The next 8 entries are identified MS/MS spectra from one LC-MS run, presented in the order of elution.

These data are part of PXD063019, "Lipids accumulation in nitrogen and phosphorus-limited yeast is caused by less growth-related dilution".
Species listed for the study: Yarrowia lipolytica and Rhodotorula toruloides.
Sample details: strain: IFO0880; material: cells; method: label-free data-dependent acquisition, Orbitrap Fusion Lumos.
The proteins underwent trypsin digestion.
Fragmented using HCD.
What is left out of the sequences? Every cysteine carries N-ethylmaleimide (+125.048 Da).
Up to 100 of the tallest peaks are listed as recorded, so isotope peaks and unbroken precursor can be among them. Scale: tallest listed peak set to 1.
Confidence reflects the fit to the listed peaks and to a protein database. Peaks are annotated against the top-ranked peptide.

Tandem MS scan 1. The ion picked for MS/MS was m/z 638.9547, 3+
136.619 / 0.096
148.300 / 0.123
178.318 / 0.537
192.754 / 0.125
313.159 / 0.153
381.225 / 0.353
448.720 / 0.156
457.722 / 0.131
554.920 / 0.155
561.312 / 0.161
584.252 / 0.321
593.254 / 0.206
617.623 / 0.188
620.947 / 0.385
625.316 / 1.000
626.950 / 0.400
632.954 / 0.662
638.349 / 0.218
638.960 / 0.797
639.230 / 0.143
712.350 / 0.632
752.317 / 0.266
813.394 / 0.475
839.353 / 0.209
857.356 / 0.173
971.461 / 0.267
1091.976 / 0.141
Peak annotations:
y5(2+) 313.159
y3 381.225
y8-H2O(2+) 448.720
y8(2+) 457.722
y5-CH4SO 561.312
b12-H2O(2+) 593.254
p-CH4SO(3+) 617.623
y5 625.316
p-H2O(3+) 632.954
p(3+) 638.960
y6 712.350
b7-H2O 752.317
y7 813.394
b8-H2O 839.353
b8 857.356
y9 971.461
Candidate: ESHESSLSSGTTSPM[+15.9949]PHK - 90%

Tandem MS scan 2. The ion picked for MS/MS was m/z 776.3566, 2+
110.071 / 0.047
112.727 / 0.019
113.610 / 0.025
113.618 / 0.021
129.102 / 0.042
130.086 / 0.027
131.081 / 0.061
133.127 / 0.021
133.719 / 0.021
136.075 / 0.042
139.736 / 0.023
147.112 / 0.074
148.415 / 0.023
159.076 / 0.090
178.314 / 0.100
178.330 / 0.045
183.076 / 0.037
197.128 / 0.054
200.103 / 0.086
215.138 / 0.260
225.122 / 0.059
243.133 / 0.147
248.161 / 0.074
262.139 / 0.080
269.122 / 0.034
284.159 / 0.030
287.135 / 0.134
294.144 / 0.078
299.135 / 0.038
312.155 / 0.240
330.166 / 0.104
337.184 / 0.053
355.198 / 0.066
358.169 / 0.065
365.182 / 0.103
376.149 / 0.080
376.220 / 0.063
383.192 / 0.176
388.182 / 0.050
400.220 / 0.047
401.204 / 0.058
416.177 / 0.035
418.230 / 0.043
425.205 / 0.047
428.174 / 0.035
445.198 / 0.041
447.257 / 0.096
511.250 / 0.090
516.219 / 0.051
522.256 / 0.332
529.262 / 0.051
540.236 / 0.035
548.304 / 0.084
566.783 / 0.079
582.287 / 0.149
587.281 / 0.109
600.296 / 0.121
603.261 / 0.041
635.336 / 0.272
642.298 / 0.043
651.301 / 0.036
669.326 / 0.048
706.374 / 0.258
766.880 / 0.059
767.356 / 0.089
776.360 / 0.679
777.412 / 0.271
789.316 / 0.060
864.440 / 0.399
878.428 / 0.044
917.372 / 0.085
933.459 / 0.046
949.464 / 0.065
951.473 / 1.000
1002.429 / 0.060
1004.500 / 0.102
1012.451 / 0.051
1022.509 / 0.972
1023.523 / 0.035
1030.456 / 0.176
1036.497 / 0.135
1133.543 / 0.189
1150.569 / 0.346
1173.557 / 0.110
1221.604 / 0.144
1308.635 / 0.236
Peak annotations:
imm(H) 110.071
y1-H2O 129.102
y1-NH3 130.086
imm(Y) 136.075
y1 147.112
y2 262.139
int PYD 376.149
y3 425.205
b4 516.219
y4 522.256
y10(2+) 587.281
b5 603.261
y5 635.336
y11-H2O(2+) 642.298
y11(2+) 651.301
p-H2O(2+) 767.356
p(2+) 776.360
b7 789.316
y7 878.428
b8 917.372
y8 949.464
b9-H2O 1012.451
b9 1030.456
y9 1036.497
y10 1173.557
Candidate: YSQHSADQLPYDK - 99%

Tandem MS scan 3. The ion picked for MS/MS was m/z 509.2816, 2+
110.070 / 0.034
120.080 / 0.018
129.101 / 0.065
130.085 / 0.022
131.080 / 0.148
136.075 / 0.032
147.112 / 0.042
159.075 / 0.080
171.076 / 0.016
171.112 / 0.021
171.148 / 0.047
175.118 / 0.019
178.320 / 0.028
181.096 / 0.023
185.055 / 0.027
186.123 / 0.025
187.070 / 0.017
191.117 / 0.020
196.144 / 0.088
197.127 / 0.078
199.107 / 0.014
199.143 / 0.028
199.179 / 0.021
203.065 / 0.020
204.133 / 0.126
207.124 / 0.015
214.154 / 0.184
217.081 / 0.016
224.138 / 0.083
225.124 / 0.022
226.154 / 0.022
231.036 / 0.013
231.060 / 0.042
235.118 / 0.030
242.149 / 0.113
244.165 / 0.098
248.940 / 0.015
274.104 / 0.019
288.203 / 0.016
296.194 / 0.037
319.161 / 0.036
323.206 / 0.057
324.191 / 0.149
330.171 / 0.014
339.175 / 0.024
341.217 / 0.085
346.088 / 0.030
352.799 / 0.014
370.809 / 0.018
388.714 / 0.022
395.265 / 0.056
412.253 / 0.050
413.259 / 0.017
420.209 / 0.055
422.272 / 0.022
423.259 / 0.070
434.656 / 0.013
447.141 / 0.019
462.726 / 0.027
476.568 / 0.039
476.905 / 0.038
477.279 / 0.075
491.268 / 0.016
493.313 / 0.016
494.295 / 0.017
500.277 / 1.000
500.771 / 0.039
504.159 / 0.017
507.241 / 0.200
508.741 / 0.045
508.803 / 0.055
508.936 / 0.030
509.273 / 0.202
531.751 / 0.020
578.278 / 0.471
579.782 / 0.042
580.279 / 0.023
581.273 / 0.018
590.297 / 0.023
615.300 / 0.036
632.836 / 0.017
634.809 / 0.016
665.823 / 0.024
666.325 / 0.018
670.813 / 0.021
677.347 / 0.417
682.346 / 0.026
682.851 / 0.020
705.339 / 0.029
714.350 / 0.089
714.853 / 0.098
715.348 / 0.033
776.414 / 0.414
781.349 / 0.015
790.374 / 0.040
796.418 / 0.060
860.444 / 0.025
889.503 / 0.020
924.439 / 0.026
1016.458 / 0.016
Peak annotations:
y1-H2O 129.101
y1-NH3 130.085
int AS-CO 131.080
y1 147.112
int AS 159.075
int VA 171.112
int VV-CO 171.148
y2-H2O 186.123
int VV 199.143
y2 204.133
a2 214.154
int TD 217.081
b2-H2O 224.138
b2-NH3 225.124
b2 242.149
int TDG 274.104
y3 319.161
b3-H2O 323.206
b3-NH3 324.191
y7-H2O(2+) 330.171
y7(2+) 339.175
b3 341.217
y8(2+) 388.714
y4 420.209
b4-H2O 422.272
b4-NH3 423.259
b5-H2O 493.313
b5-NH3 494.295
p-H2O(2+) 500.277
p-NH3(2+) 500.771
y5 507.241
y6 578.278
y7 677.347
y8 776.414
b8-H2O 796.418
y9 889.503
Candidate: QLVVASTDGK - 99%

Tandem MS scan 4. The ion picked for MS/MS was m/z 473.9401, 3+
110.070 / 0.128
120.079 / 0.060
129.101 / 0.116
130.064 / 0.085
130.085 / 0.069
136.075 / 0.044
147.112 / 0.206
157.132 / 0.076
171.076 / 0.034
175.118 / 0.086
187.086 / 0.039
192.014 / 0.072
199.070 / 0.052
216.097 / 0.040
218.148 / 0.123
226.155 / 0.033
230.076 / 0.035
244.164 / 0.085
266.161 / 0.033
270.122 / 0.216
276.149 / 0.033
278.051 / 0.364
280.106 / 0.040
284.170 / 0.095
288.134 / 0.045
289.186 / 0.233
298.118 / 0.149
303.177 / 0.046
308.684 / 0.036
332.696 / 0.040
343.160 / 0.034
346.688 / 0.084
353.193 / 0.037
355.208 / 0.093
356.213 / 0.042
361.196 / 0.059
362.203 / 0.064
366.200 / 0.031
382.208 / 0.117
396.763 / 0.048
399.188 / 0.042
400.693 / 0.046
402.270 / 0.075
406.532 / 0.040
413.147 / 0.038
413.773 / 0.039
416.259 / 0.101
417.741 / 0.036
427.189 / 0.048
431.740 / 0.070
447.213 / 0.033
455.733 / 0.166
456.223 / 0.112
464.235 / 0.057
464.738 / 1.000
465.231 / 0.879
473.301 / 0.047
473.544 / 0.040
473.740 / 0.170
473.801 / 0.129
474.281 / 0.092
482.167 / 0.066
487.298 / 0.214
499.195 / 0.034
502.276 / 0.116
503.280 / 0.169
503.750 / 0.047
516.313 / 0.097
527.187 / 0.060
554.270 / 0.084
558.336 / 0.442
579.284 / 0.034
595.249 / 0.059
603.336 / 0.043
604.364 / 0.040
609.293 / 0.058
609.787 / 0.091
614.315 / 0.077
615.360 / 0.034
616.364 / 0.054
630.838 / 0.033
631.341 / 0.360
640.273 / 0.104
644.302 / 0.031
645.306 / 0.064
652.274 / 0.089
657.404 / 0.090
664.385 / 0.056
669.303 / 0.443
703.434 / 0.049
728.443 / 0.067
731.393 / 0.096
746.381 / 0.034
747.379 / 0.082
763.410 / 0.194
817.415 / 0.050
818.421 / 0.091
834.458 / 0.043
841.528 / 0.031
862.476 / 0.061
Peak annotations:
imm(H) 110.070
y1 175.118
y2 303.177
b6(2+) 346.688
b3 353.193
b7(2+) 382.208
y3 416.259
b8(2+) 431.740
y4 487.298
y5 558.336
b5 579.284
y6 657.404
y7 728.443
b7-NH3 746.381
b7 763.410
y8 841.528
b8 862.476
Candidate: KSHPELAVAALQR - 99%

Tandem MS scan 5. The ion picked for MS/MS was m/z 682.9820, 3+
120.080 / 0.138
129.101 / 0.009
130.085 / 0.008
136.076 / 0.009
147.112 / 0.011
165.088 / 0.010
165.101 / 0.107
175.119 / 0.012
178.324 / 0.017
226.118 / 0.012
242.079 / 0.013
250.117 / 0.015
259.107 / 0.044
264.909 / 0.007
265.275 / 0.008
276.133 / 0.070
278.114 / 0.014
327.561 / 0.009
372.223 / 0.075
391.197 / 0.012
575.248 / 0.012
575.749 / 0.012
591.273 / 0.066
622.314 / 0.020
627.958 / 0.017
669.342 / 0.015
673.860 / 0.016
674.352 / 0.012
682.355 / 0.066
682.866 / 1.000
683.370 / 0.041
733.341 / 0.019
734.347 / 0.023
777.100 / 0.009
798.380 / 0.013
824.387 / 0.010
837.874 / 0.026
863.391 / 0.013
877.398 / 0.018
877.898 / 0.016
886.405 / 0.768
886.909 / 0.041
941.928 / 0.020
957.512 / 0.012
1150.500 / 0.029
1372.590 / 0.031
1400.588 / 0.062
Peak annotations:
imm(F) 120.080
y1-H2O 129.101
y1-NH3 130.085
imm(Y) 136.076
y1 147.112
int QP 226.118
b2-NH3 259.107
b2 276.133
y4 372.223
y10(2+) 575.248
y10(2+) M+1 575.749
y16(3+) 591.273
y6 622.314
b6-H2O 669.342
y8 824.387
y15(2+) 837.874
y16-H2O(2+) 877.398
y16-H2O(2+) M+1 877.898
y16(2+) 886.405
y16(2+) M+1 886.909
b17-H2O(2+) 941.928
Candidate: FQPGTRPNPCSDSYPGAK - 90%

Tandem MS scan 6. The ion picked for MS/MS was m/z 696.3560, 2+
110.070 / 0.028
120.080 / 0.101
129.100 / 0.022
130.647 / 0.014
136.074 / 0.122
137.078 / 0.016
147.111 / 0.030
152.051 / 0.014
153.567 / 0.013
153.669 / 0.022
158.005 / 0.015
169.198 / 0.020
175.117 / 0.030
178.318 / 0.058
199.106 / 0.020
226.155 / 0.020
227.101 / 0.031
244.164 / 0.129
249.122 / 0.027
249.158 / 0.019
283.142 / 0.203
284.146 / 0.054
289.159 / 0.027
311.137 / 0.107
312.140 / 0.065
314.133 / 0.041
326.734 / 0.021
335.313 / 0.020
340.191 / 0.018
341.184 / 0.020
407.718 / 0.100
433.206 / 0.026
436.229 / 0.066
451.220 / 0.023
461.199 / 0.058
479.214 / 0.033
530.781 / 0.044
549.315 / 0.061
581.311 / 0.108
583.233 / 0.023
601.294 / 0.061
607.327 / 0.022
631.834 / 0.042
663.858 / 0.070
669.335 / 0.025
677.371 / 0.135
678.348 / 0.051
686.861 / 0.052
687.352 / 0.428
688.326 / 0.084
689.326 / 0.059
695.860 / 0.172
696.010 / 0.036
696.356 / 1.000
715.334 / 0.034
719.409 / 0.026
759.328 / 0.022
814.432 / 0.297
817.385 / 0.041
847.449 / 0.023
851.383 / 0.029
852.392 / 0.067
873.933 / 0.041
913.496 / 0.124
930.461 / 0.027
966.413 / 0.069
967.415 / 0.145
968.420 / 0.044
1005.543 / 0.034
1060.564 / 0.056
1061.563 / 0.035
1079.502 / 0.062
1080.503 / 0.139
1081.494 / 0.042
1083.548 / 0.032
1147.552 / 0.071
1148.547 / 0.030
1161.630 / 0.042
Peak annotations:
imm(H) 110.070
imm(F) 120.080
y1 175.117
int TF 249.122
y3 289.159
b3-H2O 314.133
y7(2+) 407.718
y4 436.229
a4 451.220
b4-H2O 461.199
b4 479.214
y9(2+) 530.781
y5 549.315
y10(2+) 581.311
y11(2+) 631.834
y6 677.371
p-H2O(2+) 687.352
p(2+) 696.356
b6 715.334
y7 814.432
y8 913.496
y9 1060.564
y9 M+1 1061.563
y10 1161.630
Candidate: ETTFVHQIFGGR - 99%

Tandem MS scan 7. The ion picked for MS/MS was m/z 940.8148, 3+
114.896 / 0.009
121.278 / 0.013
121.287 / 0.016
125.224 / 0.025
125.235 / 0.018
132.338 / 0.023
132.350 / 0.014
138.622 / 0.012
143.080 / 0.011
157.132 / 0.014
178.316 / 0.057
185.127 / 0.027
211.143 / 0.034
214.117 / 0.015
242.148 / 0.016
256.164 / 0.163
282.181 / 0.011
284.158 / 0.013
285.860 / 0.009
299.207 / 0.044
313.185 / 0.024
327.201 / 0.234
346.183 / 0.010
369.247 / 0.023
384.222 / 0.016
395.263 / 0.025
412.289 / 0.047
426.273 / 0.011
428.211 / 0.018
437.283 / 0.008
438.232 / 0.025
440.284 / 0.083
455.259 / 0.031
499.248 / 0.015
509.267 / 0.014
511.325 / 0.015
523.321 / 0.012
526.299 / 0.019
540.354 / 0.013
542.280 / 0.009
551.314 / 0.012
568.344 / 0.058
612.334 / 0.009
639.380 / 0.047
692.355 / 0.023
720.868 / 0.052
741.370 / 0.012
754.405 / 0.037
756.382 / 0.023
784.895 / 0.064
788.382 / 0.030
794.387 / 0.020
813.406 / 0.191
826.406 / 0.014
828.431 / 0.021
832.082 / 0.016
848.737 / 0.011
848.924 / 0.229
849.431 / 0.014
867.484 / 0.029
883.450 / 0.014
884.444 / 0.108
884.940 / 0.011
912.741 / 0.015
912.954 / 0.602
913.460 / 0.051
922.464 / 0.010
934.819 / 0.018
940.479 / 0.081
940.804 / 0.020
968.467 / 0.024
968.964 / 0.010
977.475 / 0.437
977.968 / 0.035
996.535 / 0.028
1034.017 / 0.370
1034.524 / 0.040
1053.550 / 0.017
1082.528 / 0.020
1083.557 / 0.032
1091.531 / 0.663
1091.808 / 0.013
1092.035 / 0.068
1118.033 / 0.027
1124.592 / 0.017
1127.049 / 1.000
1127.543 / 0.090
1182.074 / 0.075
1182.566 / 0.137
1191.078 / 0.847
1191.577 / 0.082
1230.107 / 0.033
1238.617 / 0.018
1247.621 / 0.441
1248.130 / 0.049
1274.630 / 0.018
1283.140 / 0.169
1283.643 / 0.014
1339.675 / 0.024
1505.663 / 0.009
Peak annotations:
b2 143.080
int AL-CO 157.132
int AL 185.127
int AAA 214.117
int LQ 242.148
b3 256.164
a4 299.207
int ALQ 313.185
b4 327.201
y4 346.183
int ALAL 369.247
int ALQA 384.222
a5 412.289
int LALQ 426.273
int LQAD 428.211
b5 440.284
y13(2+) 542.280
b6-NH3 551.314
b6 568.344
b7 639.380
y16(2+) 692.355
y17(2+) 720.868
b8 754.405
y18(2+) 756.382
y19(2+) 784.895
y20(2+) 813.406
y10 828.431
y21(2+) 848.924
y21(2+) M+1 849.431
b9 867.484
y22(2+) 884.444
y22(2+) M+1 884.940
y23(2+) 912.954
y23(2+) M+1 913.460
p-H2O(3+) 934.819
y24-H2O(2+) 968.467
y24-H2O(2+) M+1 968.964
y24(2+) 977.475
y24(2+) M+1 977.968
b10 996.535
y25(2+) 1034.017
y25(2+) M+1 1034.524
b11 1053.550
y26-H2O(2+) 1082.528
y13 1083.557
y26(2+) 1091.531
y26(2+) M+1 1092.035
y27-H2O(2+) 1118.033
b12 1124.592
y27(2+) 1127.049
y27(2+) M+1 1127.543
y28-H2O(2+) 1182.074
y28-NH3(2+) 1182.566
y28(2+) 1191.078
y28(2+) M+1 1191.577
y29-H2O(2+) 1238.617
y29(2+) 1247.621
y29(2+) M+1 1248.130
y30-NH3(2+) 1274.630
y30(2+) 1283.140
y30(2+) M+1 1283.643
y31(2+) 1339.675
Candidate: AALALQADLEGAAGGAGGSRPASPATAAAGGGR - 99%

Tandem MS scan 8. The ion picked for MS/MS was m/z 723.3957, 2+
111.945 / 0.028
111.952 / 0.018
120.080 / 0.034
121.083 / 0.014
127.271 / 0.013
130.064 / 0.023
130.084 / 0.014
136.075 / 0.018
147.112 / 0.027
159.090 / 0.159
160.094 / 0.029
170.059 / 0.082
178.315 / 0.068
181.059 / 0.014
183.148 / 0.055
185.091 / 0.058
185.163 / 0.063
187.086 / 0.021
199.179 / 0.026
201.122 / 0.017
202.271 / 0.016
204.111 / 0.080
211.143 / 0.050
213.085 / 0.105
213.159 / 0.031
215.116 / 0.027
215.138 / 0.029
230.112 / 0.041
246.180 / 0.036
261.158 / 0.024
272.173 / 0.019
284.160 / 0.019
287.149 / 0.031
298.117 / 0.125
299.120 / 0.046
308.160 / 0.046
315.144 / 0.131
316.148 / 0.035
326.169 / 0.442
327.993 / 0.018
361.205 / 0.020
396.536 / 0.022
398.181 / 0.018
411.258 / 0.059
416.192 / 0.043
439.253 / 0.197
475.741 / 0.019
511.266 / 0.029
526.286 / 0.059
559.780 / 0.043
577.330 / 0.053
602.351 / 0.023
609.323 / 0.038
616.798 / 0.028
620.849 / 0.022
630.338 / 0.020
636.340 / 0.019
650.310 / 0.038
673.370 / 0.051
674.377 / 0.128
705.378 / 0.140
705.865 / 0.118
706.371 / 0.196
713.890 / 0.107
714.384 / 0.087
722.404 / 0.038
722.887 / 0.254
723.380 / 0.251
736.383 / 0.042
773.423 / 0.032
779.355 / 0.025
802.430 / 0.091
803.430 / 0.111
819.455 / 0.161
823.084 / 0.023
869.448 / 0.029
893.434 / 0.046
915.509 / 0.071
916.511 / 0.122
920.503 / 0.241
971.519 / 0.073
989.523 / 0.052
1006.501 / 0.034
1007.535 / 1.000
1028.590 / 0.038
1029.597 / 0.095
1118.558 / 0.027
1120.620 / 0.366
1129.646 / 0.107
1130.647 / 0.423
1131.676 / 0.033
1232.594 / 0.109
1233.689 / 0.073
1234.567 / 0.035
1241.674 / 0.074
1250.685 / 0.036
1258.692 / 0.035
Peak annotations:
int PL-CO 183.148
a2 185.091
int LS 201.122
int PL 211.143
b2 213.085
int TL 215.138
b3-H2O 308.160
b3 326.169
a4 411.258
b4 439.253
b5 526.286
y5 577.330
b6-H2O 609.323
y6 706.371
y7-NH3 802.430
y7 819.455
y8 920.503
y9-H2O 989.523
y9 1007.535
y10 1120.620
y11 1233.689
Candidate: DPLLSTLETTVTR - 99%